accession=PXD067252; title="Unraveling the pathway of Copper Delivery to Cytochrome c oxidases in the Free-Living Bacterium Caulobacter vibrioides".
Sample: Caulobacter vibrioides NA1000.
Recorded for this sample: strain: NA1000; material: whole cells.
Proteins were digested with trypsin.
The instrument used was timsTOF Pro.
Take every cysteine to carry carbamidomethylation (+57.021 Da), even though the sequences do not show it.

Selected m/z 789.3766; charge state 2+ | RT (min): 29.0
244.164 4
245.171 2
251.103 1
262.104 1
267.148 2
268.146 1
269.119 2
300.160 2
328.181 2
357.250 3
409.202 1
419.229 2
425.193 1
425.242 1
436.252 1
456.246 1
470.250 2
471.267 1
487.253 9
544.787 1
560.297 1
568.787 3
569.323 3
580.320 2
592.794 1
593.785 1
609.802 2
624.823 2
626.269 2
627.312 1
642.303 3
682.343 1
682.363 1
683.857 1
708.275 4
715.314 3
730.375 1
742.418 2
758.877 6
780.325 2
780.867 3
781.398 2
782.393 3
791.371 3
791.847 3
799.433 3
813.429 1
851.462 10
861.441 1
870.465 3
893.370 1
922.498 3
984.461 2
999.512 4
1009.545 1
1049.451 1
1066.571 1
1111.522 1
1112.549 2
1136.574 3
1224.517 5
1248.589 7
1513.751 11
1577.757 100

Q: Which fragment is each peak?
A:
  244.16 y2 +PK
  357.25 y3 +L
  742.42 y8
  799.43 y9 +G
  870.47 y10 +A
  999.51 y11 +E
  1136.57 y12 +H
  568.79 y12++
  642.30 y13++ +M[Oxidation]
  708.28 b5
  893.37 b8 +AGG
  1049.45 b10 +GV
  782.39 y9-NH3
  267.15 a2
  780.87 precursor-NH3++

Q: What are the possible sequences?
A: {"FFM[Oxidation]HEAGGGVGDLPK": "secure"}

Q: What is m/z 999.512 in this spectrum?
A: The peak at m/z 999.512 is assigned to y11, which represents the last 11 residues (EAGGGVGDLPK), charge 1+.

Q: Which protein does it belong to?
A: 2-polyprenyl-6-methoxyphenol hydroxylase (CCNA_00106, A0A0H3C4H9), residues 400 to 414.

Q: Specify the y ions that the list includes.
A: y2, y3, y8, y9, y10, y11, y12 and y13.